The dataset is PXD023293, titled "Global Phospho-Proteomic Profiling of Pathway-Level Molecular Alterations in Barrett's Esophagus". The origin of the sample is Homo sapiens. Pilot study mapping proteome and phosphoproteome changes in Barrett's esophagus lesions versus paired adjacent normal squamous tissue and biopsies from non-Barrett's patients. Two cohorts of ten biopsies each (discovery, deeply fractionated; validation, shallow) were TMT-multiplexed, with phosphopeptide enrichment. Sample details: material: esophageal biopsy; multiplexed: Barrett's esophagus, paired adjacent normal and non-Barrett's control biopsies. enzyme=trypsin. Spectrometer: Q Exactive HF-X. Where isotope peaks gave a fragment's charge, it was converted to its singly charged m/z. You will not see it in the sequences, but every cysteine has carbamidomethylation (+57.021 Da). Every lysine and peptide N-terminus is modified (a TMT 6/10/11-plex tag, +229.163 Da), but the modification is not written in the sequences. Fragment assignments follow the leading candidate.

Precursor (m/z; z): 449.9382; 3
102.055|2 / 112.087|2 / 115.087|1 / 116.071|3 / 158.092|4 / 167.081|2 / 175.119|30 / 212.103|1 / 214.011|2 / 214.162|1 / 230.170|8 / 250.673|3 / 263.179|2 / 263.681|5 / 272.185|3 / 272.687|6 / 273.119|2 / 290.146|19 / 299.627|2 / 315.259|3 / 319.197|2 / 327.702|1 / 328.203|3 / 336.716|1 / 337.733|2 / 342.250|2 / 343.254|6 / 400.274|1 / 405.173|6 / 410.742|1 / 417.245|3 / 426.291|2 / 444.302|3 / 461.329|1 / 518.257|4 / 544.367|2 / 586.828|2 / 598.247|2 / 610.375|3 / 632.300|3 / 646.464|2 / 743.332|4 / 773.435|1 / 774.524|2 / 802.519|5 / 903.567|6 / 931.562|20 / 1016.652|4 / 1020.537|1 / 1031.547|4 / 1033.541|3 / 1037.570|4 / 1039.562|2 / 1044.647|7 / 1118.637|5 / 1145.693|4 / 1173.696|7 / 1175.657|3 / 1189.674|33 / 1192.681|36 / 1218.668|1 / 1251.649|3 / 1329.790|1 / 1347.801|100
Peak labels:
* 175.119 = y1
* 417.245 = y3
* 337.733 = b2++
* 802.519 = b3
* 931.562 = b4
* 1044.647 = b5
* 1173.696 = b6
* 158.092 = y1-NH3
* 646.464 = a2
* 774.524 = a3
* 903.567 = a4
* 1016.652 = a5
* 1145.693 = a6
* 1347.801 = p
* 102.055 = E immonium
* 112.087 = R-NH3 immonium
* 230.170 = cleaved tag
Top hit: SKQELER
Reliability: likely, 65%
Also possible: QKSELER [unlikely, 25%]